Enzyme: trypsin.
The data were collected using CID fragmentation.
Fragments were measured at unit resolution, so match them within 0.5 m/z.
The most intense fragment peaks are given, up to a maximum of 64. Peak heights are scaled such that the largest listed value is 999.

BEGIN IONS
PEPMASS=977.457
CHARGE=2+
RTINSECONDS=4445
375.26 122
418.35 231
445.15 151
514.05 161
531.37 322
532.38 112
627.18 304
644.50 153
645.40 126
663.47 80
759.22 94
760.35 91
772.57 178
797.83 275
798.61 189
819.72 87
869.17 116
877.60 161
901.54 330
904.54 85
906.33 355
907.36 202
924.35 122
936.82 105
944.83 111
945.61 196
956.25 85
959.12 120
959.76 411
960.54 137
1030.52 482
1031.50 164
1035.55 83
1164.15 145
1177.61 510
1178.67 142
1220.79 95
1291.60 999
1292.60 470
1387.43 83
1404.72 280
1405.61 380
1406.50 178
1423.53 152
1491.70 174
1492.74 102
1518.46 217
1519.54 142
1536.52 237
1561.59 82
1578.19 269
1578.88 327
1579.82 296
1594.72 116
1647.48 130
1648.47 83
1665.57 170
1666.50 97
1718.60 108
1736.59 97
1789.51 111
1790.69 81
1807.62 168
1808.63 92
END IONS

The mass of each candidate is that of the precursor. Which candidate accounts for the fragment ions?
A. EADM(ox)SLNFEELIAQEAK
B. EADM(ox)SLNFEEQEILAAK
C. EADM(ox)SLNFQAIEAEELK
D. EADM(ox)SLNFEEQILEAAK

The answer is D. b and y ion matches: 13 for A, 15 for B, 10 for C and 19 for D.

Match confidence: 99%
Peak identities:
ion	m/z
y4	418.35
y5 +L	531.37
y6 +I	644.50
y7 +Q	772.57
y8 +E	901.54
y9 +E	1030.52
y10 +F	1177.61
y11 +N	1291.60
y12 +L	1404.72
y13 +S	1491.70
y15(2+) +DM(ox)	877.60
b6	663.47
b8 +NF	924.35
b12	1423.53
b13 +L	1536.52
b14 +E	1665.57
b16 +AA	1807.62
b4-H2O	445.15
b7-H2O	759.22
b8-H2O	906.33
b12-H2O	1405.61
b15-H2O	1718.60
y5+i	532.38
y9+i	1031.50
y10+i	1178.67
y11+i	1292.60
b12-H2O+i	1406.50
y13+i	1492.74
b14+i	1666.50
b16+i	1808.63